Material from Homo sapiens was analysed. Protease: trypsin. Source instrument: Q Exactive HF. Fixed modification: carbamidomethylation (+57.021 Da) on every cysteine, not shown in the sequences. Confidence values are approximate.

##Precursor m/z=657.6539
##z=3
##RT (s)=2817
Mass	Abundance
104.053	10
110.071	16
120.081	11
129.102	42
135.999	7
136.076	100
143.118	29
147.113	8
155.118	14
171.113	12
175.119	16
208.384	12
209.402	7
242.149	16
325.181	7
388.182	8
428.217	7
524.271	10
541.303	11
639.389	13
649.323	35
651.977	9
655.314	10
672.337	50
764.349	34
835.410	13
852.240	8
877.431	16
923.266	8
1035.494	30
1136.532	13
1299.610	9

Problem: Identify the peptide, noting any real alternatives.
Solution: [+26.0157]-KGTDIMYTGTLDCWRK
Probability correct: 0.85

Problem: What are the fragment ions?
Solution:
147.113 y1
649.323 y4
764.349 y5
877.431 y6
1035.494 y8
1136.532 y9
1299.610 y10
155.118 b1
428.217 b4
541.303 b5
672.337 b6
835.410 b7
129.102 y1-H2O
524.271 b5-NH3
655.314 b6-NH3
651.977 p-NH3³⁺
104.053 M immonium
136.076 Y immonium

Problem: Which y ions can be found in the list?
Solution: y1, y4, y5, y6, y8, y9 and y10.

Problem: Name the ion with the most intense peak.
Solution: You are looking at Y immonium at m/z 136.076, which corresponds to the immonium ion of tyrosine.

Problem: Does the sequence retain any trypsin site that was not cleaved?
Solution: Missed cleavages: 2; C-terminal to K1 and R15.

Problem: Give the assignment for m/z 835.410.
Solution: m/z 835.410 is due to b7, that is, the first 7 residues (KGTDIMY), charge 1+.